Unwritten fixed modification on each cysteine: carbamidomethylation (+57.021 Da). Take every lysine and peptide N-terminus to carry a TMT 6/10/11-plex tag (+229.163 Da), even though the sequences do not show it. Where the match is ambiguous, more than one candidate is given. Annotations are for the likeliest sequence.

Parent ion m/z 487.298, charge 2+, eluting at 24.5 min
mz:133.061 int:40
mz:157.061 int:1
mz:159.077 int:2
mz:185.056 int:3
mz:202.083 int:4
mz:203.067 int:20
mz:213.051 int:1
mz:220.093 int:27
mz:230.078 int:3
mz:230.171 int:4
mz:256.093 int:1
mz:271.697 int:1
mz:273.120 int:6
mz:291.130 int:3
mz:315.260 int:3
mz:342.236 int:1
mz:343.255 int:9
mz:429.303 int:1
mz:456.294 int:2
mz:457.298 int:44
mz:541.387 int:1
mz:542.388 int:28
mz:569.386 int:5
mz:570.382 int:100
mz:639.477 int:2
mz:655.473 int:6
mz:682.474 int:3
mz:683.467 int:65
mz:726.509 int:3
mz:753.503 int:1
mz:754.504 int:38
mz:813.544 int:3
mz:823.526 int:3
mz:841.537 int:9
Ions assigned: {"133.061": "y1", "220.093": "y2", "291.130": "y3", "343.255": "b1", "457.298": "b2", "570.382": "b3", "683.467": "b4", "754.504": "b5", "841.537": "b6", "202.083": "y2-H2O", "203.067": "y2-NH3", "273.120": "y3-H2O", "823.526": "b6-H2O", "315.260": "a1", "429.303": "a2", "542.388": "a3", "655.473": "a4", "726.509": "a5", "813.544": "a6", "159.077": "int AS", "230.171": "cleaved tag"}
Top hit: INILASN
ID confidence: 99%
Next best: none
Explained intensity: 94%
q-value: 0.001

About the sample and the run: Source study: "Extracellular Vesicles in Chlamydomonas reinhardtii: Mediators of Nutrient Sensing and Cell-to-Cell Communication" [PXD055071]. The sample is from Chlamydomonas reinhardtii. The study examines extracellular vesicles released by the green microalga Chlamydomonas reinhardtii at different growth stages and under nitrogen depletion. EV proteomes were compared across logarithmic growth, nitrogen depletion and plateau (stationary) stage cultures, each in triplicate. Sample details: material: extracellular vesicles from culture medium. Proteins were cut into peptides with trypsin. The spectra come from Orbitrap Fusion, and fragmentation was by HCD.